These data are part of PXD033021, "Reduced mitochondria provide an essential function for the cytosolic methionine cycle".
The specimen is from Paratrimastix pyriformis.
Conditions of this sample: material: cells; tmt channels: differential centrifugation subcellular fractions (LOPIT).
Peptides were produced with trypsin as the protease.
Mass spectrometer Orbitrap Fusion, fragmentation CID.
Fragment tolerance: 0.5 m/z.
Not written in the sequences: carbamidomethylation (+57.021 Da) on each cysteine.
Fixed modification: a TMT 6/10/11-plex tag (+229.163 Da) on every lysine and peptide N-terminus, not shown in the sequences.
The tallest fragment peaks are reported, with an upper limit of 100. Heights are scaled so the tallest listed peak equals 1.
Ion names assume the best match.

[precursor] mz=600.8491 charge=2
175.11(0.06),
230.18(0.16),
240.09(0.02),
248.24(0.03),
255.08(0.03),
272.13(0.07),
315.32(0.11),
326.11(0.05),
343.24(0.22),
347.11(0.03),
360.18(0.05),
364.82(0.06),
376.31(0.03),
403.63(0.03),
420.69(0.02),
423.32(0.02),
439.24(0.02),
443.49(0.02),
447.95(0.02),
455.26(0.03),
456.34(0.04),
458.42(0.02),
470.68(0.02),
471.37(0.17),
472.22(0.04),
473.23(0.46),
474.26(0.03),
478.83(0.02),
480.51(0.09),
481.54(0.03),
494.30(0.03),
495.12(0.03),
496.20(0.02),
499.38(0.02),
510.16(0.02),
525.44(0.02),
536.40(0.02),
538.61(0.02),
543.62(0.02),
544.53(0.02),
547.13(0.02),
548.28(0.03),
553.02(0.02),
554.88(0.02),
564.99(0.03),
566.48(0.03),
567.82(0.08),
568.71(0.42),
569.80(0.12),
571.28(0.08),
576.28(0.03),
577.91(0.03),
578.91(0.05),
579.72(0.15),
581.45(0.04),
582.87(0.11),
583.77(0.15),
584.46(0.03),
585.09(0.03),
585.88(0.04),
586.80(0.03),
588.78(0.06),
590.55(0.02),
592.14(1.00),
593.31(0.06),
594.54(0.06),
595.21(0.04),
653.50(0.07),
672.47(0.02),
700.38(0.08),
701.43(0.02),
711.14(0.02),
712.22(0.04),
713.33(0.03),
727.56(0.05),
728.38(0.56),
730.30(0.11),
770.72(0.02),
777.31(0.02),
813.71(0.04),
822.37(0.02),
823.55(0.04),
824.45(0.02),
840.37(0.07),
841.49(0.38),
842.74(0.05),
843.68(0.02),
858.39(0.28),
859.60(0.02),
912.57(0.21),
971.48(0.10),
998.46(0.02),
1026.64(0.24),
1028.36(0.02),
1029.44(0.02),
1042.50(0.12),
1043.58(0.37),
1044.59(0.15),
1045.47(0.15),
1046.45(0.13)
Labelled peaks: 175.11: y1; 272.13: y2-17; 315.32: a1; 343.24: b1; 360.18: y3; 455.26: y4-18; 456.34: y4-17; 471.37: b2; 472.22: b2 iso1; 473.23: y4; 474.26: y4 iso1; 571.28: a3; 581.45: b3-18; 592.14: parent-18^2+; 700.38: a4; 728.38: b4; 730.30: y6; 823.55: b5-18; 840.37: y7-18; 841.49: b5; 858.39: y7; 912.57: b6; 1026.64: b7
Putative peptide: LQQELANR
Est. probability: 0.99
Calculated mass: 1199.6825 Da
Share of listed intensity explained: 51%
Protein's organism: Paratrimastix pyriformis
Precursor neutral mass: 1199.684 Da